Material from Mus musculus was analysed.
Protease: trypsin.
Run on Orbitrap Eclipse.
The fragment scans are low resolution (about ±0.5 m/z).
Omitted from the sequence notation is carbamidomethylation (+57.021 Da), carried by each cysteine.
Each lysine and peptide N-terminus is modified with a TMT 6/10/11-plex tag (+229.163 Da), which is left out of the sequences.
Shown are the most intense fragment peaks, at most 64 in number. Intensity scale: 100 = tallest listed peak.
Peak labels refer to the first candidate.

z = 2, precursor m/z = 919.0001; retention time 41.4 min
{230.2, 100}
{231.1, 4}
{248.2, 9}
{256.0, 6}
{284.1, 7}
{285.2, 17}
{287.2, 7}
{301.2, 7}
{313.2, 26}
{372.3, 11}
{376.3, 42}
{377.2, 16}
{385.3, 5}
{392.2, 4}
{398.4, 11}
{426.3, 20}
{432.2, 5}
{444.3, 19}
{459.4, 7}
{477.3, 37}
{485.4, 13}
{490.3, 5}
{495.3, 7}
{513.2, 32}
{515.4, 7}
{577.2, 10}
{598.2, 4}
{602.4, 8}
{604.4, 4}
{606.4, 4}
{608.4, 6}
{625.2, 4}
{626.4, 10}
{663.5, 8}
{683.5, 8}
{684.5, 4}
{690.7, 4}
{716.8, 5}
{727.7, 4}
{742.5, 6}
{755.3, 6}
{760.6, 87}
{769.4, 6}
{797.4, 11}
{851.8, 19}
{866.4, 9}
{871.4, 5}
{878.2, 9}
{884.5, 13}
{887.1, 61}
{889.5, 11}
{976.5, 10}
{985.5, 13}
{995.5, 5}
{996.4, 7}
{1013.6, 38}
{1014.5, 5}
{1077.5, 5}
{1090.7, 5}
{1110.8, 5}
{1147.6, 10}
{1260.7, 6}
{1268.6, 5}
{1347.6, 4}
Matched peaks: y1 +K at 376.3, y2 +T at 477.3, y3 +W at 663.5, y4 +P at 760.6, y5 +E at 889.5, y6 +S at 976.5, y7 +N at 1090.7, y8 +G at 1147.6, y9 +L at 1260.7, y10 +S at 1347.6, b1 +M(ox) at 377.2, b2 +L at 490.3, b3 +S at 577.2, b8 at 1077.5, y4-H2O at 742.5, y5-H2O at 871.4
Peptide call: M(ox)LSLGNSEPWTK
Reliability: 0.99
Alternative assignments: none found
Mods: oxidation on M1; Precursor error: -0.0 ppm; Bond coverage: 11 of 11; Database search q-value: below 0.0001; Source protein: Angiotensin-converting enzyme 2 (Ace2, Q8R0I0); Location: 557-568; Taxon: Mus musculus